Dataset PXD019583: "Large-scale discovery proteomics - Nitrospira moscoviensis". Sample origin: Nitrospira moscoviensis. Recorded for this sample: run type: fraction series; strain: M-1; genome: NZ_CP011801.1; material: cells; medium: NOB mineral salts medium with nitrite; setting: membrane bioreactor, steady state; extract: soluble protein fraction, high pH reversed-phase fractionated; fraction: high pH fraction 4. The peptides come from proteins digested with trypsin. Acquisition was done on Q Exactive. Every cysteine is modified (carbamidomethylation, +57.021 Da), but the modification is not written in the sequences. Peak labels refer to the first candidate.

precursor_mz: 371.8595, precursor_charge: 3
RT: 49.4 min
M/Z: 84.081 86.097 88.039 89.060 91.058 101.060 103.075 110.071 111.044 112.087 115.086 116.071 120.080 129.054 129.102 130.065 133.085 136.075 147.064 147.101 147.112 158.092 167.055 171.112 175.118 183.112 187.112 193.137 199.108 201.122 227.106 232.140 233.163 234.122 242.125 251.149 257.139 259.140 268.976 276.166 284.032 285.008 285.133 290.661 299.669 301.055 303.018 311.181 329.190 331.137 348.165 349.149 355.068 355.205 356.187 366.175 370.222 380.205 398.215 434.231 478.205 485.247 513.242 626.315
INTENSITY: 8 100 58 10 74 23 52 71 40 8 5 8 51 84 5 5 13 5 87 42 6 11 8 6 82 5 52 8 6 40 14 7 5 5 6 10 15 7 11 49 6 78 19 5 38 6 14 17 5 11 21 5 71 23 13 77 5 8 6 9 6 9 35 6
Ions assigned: 175.118 is y1, 276.166 is y2, 187.112 is y3 2+, 366.175 is b3, 513.242 is b4, 158.092 is y1-NH3, 259.140 is y2-NH3, 355.205 is y3-H2O, 356.187 is y3-NH3, 348.165 is b3-H2O, 88.039 is a1, 201.122 is a2, 485.247 is a4, 171.112 is PT-CO internal, 199.108 is PT internal, 251.149 is IH internal, 257.139 is HF-CO internal, 285.133 is HF internal, 398.215 is IHF internal, 86.097 is immonium L/I, 110.071 is immonium H, 112.087 is immonium R-NH3, 120.080 is immonium F
What it could be:
1. DIHFLDPTR [0.99]
PTMs: none | Formula: C50H76N14O15 | Calculated monoisotopic mass: 1112.5615 Da | Mass error: -4.3 ppm | Explained intensity: 48% | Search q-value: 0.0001 | Organism: Nitrospira moscoviensis | Residues the ladder does not order: D1-H3, L5-D6